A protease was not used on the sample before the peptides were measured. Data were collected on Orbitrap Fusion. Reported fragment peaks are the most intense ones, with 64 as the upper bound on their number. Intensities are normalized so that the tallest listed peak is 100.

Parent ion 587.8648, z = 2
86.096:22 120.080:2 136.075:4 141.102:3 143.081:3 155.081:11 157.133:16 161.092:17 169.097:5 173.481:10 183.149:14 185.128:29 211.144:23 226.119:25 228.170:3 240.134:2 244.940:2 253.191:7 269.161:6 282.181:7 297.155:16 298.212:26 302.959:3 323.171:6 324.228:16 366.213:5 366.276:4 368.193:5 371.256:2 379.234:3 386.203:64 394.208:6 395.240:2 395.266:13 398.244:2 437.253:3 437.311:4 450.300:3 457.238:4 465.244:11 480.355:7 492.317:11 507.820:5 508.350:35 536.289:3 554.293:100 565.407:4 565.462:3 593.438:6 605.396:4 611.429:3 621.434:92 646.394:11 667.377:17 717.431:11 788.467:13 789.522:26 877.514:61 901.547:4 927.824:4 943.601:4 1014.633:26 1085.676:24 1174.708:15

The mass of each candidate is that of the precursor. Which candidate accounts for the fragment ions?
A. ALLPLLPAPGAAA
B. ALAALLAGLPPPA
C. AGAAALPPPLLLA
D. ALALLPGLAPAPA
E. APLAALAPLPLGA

The answer is ALLPLLPAPGAAA, option A. Matched b and y fragment ions: 15 for A, 2 for B, 1 for C, 2 for D and 3 for E.

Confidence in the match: confident, 99%
Fragment assignments: y2 = 161.092, y5 = 386.203, y6 = 457.238, y7 = 554.293, y8 = 667.377, y10 = 877.514, b2 = 185.128, b3 = 298.212, b4 = 395.266, b5 = 508.350, b6 = 621.434, b8 = 789.522, b10 = 943.601, b11 = 1014.633, b12 = 1085.676, y2-H2O = 143.081, a2 = 157.133, a5 = 480.355, a6 = 593.438, PA-CO internal = 141.102, PG internal = 155.081, PA internal = 169.097, LP-CO internal = 183.149, LP internal = 211.144, APG internal = 226.119, LPA internal = 282.181, APGA internal = 297.155, PAPG internal = 323.171, LLP internal = 324.228, LPAP internal = 379.234, PAPGA internal = 394.208, LLPL internal = 437.311, PAPGAA internal = 465.244, PLLPA internal = 492.317, imm. L/I = 86.096